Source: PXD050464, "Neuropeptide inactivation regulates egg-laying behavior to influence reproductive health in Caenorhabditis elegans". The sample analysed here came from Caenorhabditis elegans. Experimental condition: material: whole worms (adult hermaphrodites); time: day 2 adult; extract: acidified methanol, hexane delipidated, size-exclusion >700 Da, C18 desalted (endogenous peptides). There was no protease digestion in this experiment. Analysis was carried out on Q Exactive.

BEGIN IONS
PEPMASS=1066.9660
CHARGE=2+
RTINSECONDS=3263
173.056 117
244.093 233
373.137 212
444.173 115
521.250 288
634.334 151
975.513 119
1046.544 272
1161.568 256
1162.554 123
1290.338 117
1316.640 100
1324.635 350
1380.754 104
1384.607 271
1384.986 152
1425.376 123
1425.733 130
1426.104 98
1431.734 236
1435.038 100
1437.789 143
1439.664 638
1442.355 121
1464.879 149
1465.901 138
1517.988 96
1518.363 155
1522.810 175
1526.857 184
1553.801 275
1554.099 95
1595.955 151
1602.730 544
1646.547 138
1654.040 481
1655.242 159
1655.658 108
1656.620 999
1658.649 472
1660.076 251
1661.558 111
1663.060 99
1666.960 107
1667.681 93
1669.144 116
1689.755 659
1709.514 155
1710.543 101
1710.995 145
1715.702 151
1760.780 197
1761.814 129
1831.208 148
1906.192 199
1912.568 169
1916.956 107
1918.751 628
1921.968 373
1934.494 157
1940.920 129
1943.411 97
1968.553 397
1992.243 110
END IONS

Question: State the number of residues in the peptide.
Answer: Length: 19 residues.

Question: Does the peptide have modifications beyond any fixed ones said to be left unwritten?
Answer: None to report.

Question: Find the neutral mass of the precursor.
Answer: 2131.917 Da. Working: subtract the proton mass 1.00728 from the m/z, then multiply by 2.

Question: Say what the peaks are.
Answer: 521.250 (y4), 634.334 (y5 +I), 975.513 (y8 +NQV), 1046.544 (y9 +A), 1161.568 (y10 +D), 1324.635 (y11 +Y), 1439.664 (y12 +D), 1602.730 (y13 +Y), 1689.755 (y14 +S), 1760.780 (y15 +A), 173.056 (b2 +DG), 244.093 (b3 +A), 373.137 (b4 +E), 444.173 (b5 +A)

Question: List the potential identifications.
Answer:
  DGAEASYDYDANQVIRNTM: firm

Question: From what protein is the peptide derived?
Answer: CalciTonin/Diuretic Hormone 31 (ctdh-1, Q23455), residues 45 to 63.

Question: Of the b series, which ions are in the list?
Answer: b2, b3, b4 and b5.

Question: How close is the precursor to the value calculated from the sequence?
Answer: Error +2.7 ppm vs. calculated m/z 1066.9631.

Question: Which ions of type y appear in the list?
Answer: y4, y5, y8, y9, y10, y11, y12, y13, y14 and y15.